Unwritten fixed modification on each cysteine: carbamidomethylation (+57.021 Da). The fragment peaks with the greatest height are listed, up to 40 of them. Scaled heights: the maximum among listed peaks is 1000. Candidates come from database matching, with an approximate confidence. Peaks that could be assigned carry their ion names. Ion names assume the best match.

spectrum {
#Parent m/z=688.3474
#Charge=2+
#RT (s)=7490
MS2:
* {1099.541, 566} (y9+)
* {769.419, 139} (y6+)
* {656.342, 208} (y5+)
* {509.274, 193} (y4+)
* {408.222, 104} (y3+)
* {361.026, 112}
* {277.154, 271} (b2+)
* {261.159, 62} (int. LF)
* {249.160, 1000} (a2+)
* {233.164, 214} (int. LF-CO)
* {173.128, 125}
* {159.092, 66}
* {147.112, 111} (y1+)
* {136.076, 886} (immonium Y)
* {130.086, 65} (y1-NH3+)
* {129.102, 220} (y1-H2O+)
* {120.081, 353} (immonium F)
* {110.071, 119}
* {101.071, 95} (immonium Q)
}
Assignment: YISDQLFTNFK
ID confidence: confident
Alternative assignments: n/a
Modifications: none | Precursor mass error: -1.2 ppm | Bond coverage: 6 of 10 | Protein match: Dynamin-binding protein (DNMBP, Q6XZF7) | Position in protein: 1086-1096 | Precursor neutral mass: 1374.680 Da | Residues whose order the peaks leave open: Y1-I2, S3-Q5, N9-F10

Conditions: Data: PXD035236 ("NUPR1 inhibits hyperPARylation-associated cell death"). Sample: Homo sapiens. The digest was prepared with trypsin. Spectra from Q Exactive Plus, fragmentation method HCD.